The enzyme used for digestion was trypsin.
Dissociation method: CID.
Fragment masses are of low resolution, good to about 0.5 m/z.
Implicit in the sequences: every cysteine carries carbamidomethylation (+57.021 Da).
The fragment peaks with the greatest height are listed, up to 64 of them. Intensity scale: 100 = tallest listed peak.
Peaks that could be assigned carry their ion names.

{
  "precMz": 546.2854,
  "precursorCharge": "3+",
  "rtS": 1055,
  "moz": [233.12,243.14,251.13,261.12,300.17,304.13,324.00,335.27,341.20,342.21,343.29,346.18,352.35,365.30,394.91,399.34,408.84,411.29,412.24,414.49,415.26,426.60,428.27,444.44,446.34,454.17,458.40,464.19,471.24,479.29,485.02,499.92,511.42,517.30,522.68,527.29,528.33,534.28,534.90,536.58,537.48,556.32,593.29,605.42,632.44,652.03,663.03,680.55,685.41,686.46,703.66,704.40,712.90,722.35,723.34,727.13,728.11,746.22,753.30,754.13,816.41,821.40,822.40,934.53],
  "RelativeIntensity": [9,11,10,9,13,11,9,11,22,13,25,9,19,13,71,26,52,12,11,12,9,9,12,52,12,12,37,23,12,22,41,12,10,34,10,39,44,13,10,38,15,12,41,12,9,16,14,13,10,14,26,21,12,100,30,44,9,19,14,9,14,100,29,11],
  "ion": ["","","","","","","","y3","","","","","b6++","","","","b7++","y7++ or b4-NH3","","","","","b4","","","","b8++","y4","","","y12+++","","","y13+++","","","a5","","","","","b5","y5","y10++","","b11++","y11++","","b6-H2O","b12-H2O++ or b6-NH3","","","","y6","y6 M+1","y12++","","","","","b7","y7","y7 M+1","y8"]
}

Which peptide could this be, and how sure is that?
SPKDKFIVEEESTK
Reliability: confident, 99%

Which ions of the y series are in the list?
y3, y4, y5, y6, y7, y8, y10, y11, y12 and y13.

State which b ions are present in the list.
b4, b5, b6, b7, b8 and b11.